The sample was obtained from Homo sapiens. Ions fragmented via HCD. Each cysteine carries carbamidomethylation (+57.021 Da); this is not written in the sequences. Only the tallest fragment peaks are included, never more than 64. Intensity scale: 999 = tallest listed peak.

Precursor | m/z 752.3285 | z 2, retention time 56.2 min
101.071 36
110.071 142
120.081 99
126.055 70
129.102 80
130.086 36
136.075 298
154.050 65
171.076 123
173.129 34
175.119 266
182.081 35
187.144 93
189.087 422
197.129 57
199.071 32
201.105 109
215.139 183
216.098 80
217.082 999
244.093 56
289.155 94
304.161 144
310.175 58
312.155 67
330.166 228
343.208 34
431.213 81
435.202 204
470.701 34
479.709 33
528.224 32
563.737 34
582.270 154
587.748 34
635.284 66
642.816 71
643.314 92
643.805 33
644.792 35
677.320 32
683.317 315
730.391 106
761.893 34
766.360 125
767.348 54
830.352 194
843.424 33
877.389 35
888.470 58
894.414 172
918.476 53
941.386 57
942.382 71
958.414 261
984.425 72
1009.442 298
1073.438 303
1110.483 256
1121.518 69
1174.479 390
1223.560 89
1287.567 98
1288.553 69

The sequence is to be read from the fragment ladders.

At charge 2+, a precursor m/z of 752.3285 gives a neutral mass of 1502.642 Da.

The y-ion series, read from the C-terminus, with a start of 19.018 (water plus a proton):
y1 175.119: +156.101 = R
y2 304.161: +129.042 = E
y3 435.202: +131.041 = M
y4 582.270: +147.068 = F
y5 683.317: +101.047 = T
y6 830.352: +147.035 = M(+15.99)
y7 958.414: +128.062 = Q
y8 1073.438: +115.024 = D
y9 1174.479: +101.041 = T
y10 1287.567: +113.088 = L/I
Between the last y ion and the whole peptide (MH+): 216.08 = possibly D + T, or E + S (order not shown)

b ladder from the N-terminus, baseline proton = 1.007:
b2 217.082: +216.075 = possibly D + T, or E + S (order not shown)
b3 330.166: +113.084 = L/I
b4 431.213: +101.047 = T

Reading, N- to C-terminus: (216.075 Da)LTDQM(ox)TFMER (unresolved stretches are given as masses). Read L as L or I.

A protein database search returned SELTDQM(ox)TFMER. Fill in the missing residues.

SE weighs 216.075, for the gap of 216.075.
Whole peptide: calculated 1502.638 Da, measured 1502.642.

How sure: almost certain, 99%
Explained peaks: y1 at 175.119 | y2 at 304.161 | y3 at 435.202 | y4 at 582.270 | y5 at 683.317 | y6 at 830.352 | y7 at 958.414 | y7(2+) at 479.709 | y8 at 1073.438 | y9 at 1174.479 | y9(2+) at 587.748 | y10 at 1287.567 | b2 at 217.082 | b3 at 330.166 | b4 at 431.213 | y7-CH4SO at 894.414 | y7-NH3 at 941.386 | y7-H2O(2+) at 470.701 | y8-CH4SO at 1009.442 | y9-CH4SO at 1110.483 | y10-H2O(2+) at 635.284 | b2-H2O at 199.071 | b3-H2O at 312.155 | b5-H2O at 528.224 | a2 at 189.087 | int. LT-CO at 187.144 | int. LT-H2O at 197.129 | int. LT at 215.139 | int. DQ-CO at 216.098 | int. DQ at 244.093 | immonium Q at 101.071 | immonium F at 120.081